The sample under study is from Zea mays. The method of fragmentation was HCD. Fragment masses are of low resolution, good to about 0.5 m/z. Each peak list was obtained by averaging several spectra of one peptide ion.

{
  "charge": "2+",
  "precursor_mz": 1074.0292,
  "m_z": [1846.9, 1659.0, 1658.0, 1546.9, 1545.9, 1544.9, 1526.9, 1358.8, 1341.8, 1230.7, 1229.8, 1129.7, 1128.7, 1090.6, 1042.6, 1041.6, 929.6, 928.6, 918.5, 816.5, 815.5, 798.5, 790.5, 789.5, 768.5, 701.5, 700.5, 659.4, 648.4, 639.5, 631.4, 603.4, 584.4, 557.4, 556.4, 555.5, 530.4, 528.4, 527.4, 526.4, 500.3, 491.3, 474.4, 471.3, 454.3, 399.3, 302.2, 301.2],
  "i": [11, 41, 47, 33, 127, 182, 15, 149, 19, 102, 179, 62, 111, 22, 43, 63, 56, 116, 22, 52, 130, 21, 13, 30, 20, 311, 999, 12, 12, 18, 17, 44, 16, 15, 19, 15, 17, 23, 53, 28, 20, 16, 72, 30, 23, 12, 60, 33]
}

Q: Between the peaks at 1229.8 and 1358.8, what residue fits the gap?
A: Spacing 129.0 -> glutamate (E), residue mass 129.0.

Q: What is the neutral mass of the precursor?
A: First m/z − 1.00728, then × 2: 2146.044 Da.

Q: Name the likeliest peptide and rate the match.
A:
#1 GMIGMLWETSLLDPEEGIR	0.99

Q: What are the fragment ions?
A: 474.4 y4 | 700.5 y6 | 815.5 y7 | 928.6 y8 | 1041.6 y9 | 1128.7 y10 | 1229.8 y11 | 1358.8 y12 | 1658.0 y14 | 302.2 b3 | 789.5 b7 | 918.5 b8 | 798.5 y7-NH3 | 1544.9 y13 or b14 | 701.5 y6 13C | 790.5 b7 13C | 816.5 y7 13C | 929.6 y8 13C | 1042.6 y9 13C | 1129.7 y10 13C | 1230.7 y11 13C | 1659.0 y14 13C

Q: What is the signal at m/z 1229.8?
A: The peak at m/z 1229.8 comes from y11, that is, the last 11 residues (TSLLDPEEGIR), charge 1+.

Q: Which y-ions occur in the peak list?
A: y4, y6, y7, y8, y9, y10, y11, y12 and y14.

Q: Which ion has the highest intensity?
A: mz=700.5; ion=y6; description=the last 6 residues (PEEGIR), charge 1+